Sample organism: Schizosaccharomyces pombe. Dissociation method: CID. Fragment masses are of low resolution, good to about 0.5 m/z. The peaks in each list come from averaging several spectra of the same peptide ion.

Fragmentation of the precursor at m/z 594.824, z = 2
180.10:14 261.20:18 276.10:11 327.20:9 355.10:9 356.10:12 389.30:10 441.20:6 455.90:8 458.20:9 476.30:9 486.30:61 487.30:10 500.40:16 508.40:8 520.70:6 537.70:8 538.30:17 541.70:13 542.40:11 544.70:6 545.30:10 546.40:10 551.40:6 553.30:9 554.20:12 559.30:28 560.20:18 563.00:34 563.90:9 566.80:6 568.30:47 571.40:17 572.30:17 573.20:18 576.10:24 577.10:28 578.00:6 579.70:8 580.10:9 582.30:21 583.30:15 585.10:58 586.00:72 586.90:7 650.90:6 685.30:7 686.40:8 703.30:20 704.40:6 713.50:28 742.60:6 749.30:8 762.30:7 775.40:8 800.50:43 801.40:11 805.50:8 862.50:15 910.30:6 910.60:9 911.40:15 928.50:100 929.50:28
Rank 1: LM(ox)QSLNPLTR (confidence 0.99)
PTMs: oxidation on M2; Share of listed intensity explained: 45%; Source protein: V-type proton ATPase subunit H (vma13, O14265); Order not fixed by the main ion series: L5-N6, P7-L8, T9-R10
Matched peaks:
b2 261.20
y2 276.10
y3 or b3 389.30
b4-H2O 458.20
b4 476.30
y4 486.30
y4 13C 487.30
y9²⁺ 538.30
b5-H2O 571.40
b5-NH3 572.30
parent-H2O²⁺ 586.00
b6-H2O 685.30
b6-NH3 686.40
b6 703.30
b6 13C 704.40
y6 713.50
y7 800.50
y7 13C 801.40
y8 928.50
y8 13C 929.50